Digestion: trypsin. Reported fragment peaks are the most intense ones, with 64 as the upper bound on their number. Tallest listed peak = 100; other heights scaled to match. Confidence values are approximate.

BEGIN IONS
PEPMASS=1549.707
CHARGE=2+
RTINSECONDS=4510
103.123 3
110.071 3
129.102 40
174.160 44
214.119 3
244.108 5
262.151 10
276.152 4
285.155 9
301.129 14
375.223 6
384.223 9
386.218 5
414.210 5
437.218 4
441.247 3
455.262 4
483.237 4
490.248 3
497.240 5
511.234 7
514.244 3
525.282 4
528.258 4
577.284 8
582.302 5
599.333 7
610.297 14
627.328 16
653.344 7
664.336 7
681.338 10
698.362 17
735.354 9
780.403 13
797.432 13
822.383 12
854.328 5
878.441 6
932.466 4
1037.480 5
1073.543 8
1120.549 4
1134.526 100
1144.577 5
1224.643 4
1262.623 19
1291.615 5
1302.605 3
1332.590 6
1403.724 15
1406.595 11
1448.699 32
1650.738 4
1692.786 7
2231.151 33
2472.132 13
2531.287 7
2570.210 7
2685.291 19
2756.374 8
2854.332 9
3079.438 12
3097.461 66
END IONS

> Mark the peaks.
y2 +EK = 276.152; y3 +V = 375.223; y4 +D = 490.248; y5 +S = 577.284; y7 +GT = 735.354; y8 +S = 822.383; y10 +NT = 1037.480; y11 +P = 1134.526; y12 +K = 1262.623; y13 +W = 1448.699; y15 +ED = 1692.786; y22 = 2472.132; b2 +GW = 244.108; b3 +G = 301.129; b4 +I = 414.210; b5 +N = 528.258; b6 +V = 627.328; b7 +A = 698.362; b8 +V = 797.432; b10 +FE = 1073.543; b11 +A = 1144.577; b15 = 1650.738; y1-H2O = 129.102; b5-NH3 = 511.234; b6-NH3 = 610.297; b7-NH3 = 681.338; b8-NH3 = 780.403; a4 = 386.218; a6 = 599.333; internal NV = 214.119; internal GIN = 285.155; internal GINV = 384.223; internal KPNT = 441.247

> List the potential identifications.
GWGINVAVFEAFDEDWKPNTSGTSDVEK
Match confidence: high

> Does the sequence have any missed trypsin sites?
The peptide contains none.

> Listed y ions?
y2, y3, y4, y5, y7, y8, y10, y11, y12, y13, y15 and y22.

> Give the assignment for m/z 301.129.
The m/z 301.129 peak is b3, meaning the first 3 residues (GWG), charge 1+.